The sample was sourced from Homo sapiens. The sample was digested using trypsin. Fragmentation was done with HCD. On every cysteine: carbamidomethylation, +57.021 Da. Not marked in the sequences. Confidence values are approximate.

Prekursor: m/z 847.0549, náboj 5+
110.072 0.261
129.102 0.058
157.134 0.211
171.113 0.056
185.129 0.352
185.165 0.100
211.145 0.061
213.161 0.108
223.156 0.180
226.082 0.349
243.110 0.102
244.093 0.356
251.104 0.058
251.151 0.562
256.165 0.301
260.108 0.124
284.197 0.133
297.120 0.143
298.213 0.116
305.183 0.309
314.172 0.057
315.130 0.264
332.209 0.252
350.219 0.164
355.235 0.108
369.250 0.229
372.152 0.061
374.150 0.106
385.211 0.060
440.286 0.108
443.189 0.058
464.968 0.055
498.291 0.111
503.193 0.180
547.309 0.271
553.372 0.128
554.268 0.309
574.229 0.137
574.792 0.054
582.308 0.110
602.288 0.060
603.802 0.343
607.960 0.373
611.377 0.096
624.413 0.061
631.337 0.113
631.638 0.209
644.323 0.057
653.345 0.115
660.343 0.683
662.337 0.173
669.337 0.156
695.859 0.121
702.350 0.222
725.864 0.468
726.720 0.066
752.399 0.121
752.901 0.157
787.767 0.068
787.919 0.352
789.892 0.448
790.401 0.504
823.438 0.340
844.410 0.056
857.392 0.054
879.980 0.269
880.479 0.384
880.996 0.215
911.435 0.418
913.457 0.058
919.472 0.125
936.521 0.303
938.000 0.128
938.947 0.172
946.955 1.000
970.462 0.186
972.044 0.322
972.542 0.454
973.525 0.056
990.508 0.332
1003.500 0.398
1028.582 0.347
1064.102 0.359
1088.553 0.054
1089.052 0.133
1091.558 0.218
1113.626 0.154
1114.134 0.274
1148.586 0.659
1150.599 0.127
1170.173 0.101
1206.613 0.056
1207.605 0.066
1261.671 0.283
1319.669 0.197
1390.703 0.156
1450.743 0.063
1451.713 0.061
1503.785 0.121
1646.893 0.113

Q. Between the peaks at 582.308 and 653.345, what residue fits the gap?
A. Gap of 71.037 observed, consistent with residue mass 71.037 for alanine (A).

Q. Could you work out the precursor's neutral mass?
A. 4230.238 Da = 5 × (m/z − 1.00728).

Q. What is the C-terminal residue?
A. Lysine (K).

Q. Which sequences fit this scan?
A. HLVTMATSEHVIMQNEALVALALIAALELGTAEKDLESAK
Confidence: 0.99
Alternative assignments: none in contention

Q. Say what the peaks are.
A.
ion	m/z
b_17(2+)	946.955
b_12(2+)	660.343
y_11	1148.586
b_2	251.151
b_13(2+)	725.864
y_19(2+) isotope	972.542
b_14(2+)	789.892
b_16(2+)	911.435
b_18(2+)	1003.500
y_17(2+) isotope	880.479
b_16(3+)	607.960
y_21(2+)	1064.102
int(NE)	244.093
y_15(2+)	787.919
int(AL)	185.129
int(NE-H2O)	226.082
y_20(2+)	1028.582
b_11(2+)	603.802
y_16(2+)	823.438
y_9	990.508
y_19(2+)	972.044
b_10(2+)	554.268
y_3	305.183
y_18(2+)	936.521
int(ALA)	256.165
y_12	1261.671
y_22(2+) isotope	1114.134
y_5	547.309
y_17(2+)	879.980
int(NEA)	315.130
imm H	110.072
b_3-H2O	332.209
int(ALAL)	369.250
b_19(3+)	702.350
y_10	1091.558
int(AL-CO)	157.134
b_17(3+)	631.638
b_12	1319.669
b_9	970.462
a_2	223.156
int(MQNE)	503.193
y_6	662.337
b_3	350.219
y_14(2+) isotope	752.901
y_13	1390.703
b_18(3+)	669.337
y_22(2+)	1113.626
int(NEA-H2O)	297.120
b_20(2+) isotope	1089.052
int(ALV)	284.197
y_8	919.472
int(MQ)	260.108
y_13(2+)	695.859
y_14(2+)	752.399
y_14	1503.785
int(LAL)	298.213
b_6	653.345
y_12(2+)	631.337
b_5	582.308
int(LV)	213.161
int(ALVA)	355.235
int(MQN)	374.150
int(QN)	243.110
y_23(2+)	1170.173
int(LV-CO)	185.165
int(QNE)	372.152
int(AALE)	385.211
int(QNEA)	443.189
y_1-H2O	129.102
int(EAL)	314.172
y_6-H2O	644.323
int(VA)	171.113
b_20(2+)	1088.553
y_11(2+)	574.792

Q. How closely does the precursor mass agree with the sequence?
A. The calculated m/z equals 847.0529; accordingly, the error equals +2.4 ppm.